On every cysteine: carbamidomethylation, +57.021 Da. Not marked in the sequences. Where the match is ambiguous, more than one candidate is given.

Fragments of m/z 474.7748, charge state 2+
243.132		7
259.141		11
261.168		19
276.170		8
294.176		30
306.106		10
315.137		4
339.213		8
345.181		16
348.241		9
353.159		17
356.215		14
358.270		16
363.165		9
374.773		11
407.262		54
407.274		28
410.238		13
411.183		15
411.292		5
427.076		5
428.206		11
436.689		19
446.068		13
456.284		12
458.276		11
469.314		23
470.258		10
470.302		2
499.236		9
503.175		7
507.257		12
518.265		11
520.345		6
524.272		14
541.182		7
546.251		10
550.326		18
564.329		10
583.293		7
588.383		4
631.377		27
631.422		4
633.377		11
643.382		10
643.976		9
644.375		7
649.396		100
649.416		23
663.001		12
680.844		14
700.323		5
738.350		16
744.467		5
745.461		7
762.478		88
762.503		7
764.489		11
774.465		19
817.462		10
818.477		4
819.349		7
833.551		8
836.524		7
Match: DALELLFK (secure)
Molecular formula: C45H73N9O13
Theoretical neutral mass: 947.5328 Da
Matched intensity: 39%
Bond coverage: 5 of 7
Observed mass: 947.535 Da
Interpreted peaks: 294.176 y_2; 407.262 y_3; 520.345 y_4; 649.396 y_5; 762.478 y_6; 276.170 y_2-H2O; 631.377 y_5-H2O; 744.467 y_6-H2O; 745.461 y_6-NH3; 411.183 b_4-H2O; 524.272 b_5-H2O; 356.215 internal LEL

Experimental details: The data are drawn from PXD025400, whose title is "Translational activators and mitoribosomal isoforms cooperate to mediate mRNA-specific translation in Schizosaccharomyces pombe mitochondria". Organism: Schizosaccharomyces pombe 927. Sample details: material: mitochondria; extract: anti-cMyc immunoprecipitate. Digested with trypsin. The peptides were measured on timsTOF Pro.